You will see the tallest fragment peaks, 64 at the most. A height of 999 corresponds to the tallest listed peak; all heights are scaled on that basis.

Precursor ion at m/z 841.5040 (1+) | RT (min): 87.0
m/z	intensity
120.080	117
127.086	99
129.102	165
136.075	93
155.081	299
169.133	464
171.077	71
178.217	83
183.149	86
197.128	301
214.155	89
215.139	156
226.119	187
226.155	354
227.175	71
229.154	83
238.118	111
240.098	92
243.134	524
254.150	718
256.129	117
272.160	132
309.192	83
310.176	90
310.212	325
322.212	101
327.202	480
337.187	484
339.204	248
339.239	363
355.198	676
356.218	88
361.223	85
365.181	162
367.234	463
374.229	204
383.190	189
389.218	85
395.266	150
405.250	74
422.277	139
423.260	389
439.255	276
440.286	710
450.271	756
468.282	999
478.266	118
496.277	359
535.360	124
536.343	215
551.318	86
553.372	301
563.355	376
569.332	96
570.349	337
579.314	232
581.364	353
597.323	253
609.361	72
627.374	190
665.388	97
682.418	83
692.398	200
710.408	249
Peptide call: LTGPVLEL
ID confidence: secure
Competing matches: n/a
Mods: none | Formula: C39H68N8O12 | Theoretical neutral mass: 840.4957 Da | Mass error: +1.3 ppm | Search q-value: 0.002 | Precursor neutral mass: 840.497 Da
Fragment matches: 215.14 b2; 238.12 internal TGP-H2O; 243.13 y2-H2O; 254.15 internal GPV; 256.13 internal TGP; 272.16 b3; 310.21 internal PVL; 355.20 internal TGPV; 356.22 y3-H2O; 367.23 internal GPVL; 374.23 y3; 439.26 internal PVLE; 440.29 a5; 450.27 b5-H2O; 468.28 b5; 553.37 a6; 563.36 b6-H2O; 570.35 y5; 581.36 b6; 609.36 y6-H2O; 627.37 y6; 682.42 a7; 692.40 b7-H2O; 710.41 b7

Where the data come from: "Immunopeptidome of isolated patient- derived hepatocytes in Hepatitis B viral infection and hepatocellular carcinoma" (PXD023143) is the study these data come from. The specimen is from Homo sapiens. Undigested sample; no protease applied. Data were collected with HCD fragmentation on Orbitrap Fusion Lumos.